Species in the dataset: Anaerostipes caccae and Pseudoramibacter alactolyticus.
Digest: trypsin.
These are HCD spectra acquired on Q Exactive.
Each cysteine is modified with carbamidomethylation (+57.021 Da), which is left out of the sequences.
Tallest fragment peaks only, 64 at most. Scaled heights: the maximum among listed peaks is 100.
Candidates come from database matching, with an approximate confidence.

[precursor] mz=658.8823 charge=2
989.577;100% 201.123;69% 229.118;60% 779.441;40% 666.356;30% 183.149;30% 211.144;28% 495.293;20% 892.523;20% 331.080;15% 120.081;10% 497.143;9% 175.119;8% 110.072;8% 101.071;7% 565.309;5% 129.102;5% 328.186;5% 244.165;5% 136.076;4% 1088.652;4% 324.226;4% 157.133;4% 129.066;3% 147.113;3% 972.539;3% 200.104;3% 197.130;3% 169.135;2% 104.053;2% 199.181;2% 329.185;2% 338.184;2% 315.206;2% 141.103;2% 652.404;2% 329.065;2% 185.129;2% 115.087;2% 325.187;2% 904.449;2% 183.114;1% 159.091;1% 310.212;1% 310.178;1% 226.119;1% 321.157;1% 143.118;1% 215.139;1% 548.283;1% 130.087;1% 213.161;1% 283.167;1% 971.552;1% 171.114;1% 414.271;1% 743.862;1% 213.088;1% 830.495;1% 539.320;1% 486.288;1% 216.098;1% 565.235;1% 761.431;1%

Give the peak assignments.
175.119 is y1 +R | 338.184 is y2 +Y | 565.309 is y4 +NL | 666.356 is y5 +T | 779.441 is y6 +I | 892.523 is y7 +L | 989.577 is y8 +P | 495.293 is y8^2 | 1088.652 is y9 +V | 229.118 is b2 +DI | 328.186 is b3 +V | 321.157 is y2-17 | 548.283 is y4-17 | 761.431 is y6-18 | 486.288 is y8-18^2 | 310.178 is b3-18 | 201.123 is a2 | 169.135 is internal VP-28 | 183.149 is internal PL-28 | 197.130 is internal VP | 211.144 is internal PL | 213.161 is internal IV | 215.139 is internal IT | 216.098 is internal TN | 310.212 is internal IVP | 324.226 is internal PLI | 539.320 is internal PLITN | 652.404 is internal PLITNL | 136.076 is immonium Y

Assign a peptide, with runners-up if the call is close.
DIVPLITNLYR
Posterior probability: 0.99